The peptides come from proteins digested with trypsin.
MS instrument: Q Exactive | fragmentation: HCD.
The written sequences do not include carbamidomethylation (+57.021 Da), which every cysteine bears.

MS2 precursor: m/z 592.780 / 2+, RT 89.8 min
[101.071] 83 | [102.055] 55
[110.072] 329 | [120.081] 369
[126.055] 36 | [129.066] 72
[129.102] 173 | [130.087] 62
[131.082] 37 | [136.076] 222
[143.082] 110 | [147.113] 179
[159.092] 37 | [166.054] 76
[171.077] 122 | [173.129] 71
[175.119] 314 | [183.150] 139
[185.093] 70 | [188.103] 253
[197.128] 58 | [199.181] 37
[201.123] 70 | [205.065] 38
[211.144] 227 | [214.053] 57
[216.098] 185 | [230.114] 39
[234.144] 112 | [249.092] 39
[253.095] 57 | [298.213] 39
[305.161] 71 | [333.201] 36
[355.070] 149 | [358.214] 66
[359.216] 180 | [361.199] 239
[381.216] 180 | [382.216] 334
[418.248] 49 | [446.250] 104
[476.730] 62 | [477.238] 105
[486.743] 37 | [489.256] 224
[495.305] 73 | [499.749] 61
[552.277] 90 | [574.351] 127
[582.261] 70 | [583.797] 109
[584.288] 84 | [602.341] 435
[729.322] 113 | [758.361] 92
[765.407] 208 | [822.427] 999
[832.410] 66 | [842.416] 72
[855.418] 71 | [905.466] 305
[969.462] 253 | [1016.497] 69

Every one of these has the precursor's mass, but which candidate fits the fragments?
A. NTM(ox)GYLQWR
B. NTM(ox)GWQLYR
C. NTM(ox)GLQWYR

NTM(ox)GYLQWR, candidate A. Matched b and y ions by option: 8 for A, 5 for B and 5 for C.

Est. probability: 0.99
Fragment matches: 101.071: Imm-Q, 136.076: Imm-Y, 159.092: Imm-W, 175.119: y1+, 188.103: a2+, 216.098: b2+, 361.199: y2+, 489.256: y3+, 602.341: y4+, 765.407: y5+, 822.427: y6+, 905.466: y7-CH4SO+, 969.462: y7+